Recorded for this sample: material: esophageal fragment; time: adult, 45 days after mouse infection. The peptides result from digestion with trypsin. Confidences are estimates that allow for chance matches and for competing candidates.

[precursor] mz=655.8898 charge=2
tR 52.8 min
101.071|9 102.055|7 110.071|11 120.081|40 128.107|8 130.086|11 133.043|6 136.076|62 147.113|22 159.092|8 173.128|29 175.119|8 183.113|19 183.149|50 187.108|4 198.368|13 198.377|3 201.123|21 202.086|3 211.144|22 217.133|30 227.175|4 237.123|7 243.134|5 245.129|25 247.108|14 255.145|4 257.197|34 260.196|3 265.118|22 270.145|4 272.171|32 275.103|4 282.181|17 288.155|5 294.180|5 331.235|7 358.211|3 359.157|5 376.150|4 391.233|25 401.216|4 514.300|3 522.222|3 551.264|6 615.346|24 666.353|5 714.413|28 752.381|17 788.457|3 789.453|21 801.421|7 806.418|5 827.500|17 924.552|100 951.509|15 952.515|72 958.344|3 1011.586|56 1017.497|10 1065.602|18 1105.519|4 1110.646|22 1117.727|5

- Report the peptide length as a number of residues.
  12 residues in total.

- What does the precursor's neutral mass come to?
  1309.765 Da, where the mass equals 2 times (m/z − 1.00728).

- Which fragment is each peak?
  102.055 = imm E; 173.128 = a2; 175.119 = y1; 183.113 = b2-H2O; 201.123 = b2; 255.145 = y2-NH3; 270.145 = TVS-H2O internal; 272.171 = y2; 282.181 = b3-H2O; 288.155 = TVS internal; 401.216 = y3; 514.300 = y4; 615.346 = y5; 714.413 = y6; 827.500 = y7; 924.552 = y8; 1011.586 = y9; 1110.646 = y10

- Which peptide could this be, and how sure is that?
  VTVSPIVTLEPR
Certainty: 0.99
Probably co-isolated: FPIYTEQVALK/2 at m/z 654.86, with 147.113 = y1; 245.129 = b2; 260.196 = y2; 331.235 = y3; 358.211 = b3; 788.457 = y7; 951.509 = y8